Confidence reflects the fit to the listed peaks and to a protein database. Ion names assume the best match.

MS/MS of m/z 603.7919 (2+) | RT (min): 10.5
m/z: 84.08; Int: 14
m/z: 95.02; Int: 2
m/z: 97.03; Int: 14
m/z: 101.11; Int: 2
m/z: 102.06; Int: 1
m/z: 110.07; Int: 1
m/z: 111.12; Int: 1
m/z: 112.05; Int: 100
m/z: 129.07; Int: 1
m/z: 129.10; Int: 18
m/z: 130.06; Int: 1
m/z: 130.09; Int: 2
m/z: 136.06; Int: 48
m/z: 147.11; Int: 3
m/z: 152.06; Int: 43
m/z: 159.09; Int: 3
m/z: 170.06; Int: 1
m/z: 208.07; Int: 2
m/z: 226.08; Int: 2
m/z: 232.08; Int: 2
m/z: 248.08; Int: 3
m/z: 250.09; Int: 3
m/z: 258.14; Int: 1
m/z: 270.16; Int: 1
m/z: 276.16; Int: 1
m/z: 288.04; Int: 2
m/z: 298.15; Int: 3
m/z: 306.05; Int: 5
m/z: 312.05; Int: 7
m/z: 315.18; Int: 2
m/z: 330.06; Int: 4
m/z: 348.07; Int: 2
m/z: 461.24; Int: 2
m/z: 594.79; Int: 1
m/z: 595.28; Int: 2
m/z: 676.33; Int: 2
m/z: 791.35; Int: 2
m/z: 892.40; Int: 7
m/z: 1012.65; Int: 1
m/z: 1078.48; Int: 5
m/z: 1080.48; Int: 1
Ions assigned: 147.11 = y1 +K | 276.16 = y2 +E | 461.24 = y4 +GQ | 676.33 = y6 +NT | 791.35 = y7 +D | 892.40 = y8 +T | 1078.48 = y9 +W | 315.18 = b2 +KW | 129.10 = y1-H2O | 130.09 = y1-NH3 | 258.14 = y2-H2O | 298.15 = b2-NH3 | 101.11 = a1 | 594.79 = p-H2O(2+) | 595.28 = p-NH3(2+) | 84.08 = Imm-K-NH3 | 102.06 = Imm-E | 159.09 = Imm-W
Candidates:
  KWTDNTGQEK	highly likely
Chemical formula: C51H79N15O19
Mass error: +1.3 ppm
Bond coverage: 7 of 9
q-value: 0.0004
From protein: Single-stranded DNA-binding protein (ssb, Q9A894)
Taxon: Caulobacter vibrioides

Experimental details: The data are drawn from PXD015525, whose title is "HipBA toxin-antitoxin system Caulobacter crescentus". The specimen is from Caulobacter vibrioides NA1000. The study examines three hipBA toxin-antitoxin modules in Caulobacter crescentus and their role in antibiotic persistence and phosphorylation of aminoacyl-tRNA synthetases. These runs are an initial phosphoproteome of unstressed wild-type NA1000 in exponential growth, analysed as strong cation exchange fractions enriched for phosphopeptides. Conditions of this sample: strain: NA1000; material: cells; genotype: wild type; time: exponential phase; medium: PYE; extract: SCX fraction, IMAC phosphopeptide enrichment. Digestion was done with trypsin. Spectra were acquired by HCD fragmentation; the instrument was Q Exactive.